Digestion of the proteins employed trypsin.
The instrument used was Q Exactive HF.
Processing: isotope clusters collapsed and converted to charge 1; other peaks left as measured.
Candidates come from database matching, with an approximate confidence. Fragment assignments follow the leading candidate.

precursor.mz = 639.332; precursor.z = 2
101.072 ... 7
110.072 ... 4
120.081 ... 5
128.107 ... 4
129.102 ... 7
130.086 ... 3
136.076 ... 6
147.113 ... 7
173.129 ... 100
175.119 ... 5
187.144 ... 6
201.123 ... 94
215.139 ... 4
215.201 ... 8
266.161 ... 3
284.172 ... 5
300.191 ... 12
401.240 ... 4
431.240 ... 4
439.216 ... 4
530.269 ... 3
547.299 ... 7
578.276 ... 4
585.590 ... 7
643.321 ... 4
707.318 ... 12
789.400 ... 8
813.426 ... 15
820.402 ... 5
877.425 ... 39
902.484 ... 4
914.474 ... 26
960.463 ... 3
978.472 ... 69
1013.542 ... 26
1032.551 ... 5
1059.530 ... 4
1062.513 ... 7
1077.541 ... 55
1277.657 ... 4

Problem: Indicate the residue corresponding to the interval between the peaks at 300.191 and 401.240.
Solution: Here the gap is 101.049, a match for threonine (T) with its residue mass of 101.048.

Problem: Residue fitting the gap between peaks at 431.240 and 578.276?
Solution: The spacing of 147.036 matches methionine (M) with oxidation, whose residue mass is 147.035.

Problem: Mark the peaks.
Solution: 110.072 -> imm(H), 120.081 -> imm(F), 129.102 -> y1-18, 130.086 -> y1-17, 147.113 -> y1, 173.129 -> a2, 201.123 -> b2, 266.161 -> y2-18, 284.172 -> y2, 300.191 -> b3, 401.240 -> b4, 431.240 -> y3, 439.216 -> y7^2, 530.269 -> y9-18^2, 578.276 -> y4, 643.321 -> y5-64, 707.318 -> y5, 813.426 -> y7-64, 820.402 -> y6, 877.425 -> y7, 914.474 -> y8-64, 960.463 -> y8-18, 978.472 -> y8, 1013.542 -> y9-64, 1059.530 -> y9-18, 1077.541 -> y9, 1277.657 -> prec

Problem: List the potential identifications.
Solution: TVVTGIEM[Oxidation]FHK
Est. probability: 99%

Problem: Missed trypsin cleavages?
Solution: It has none.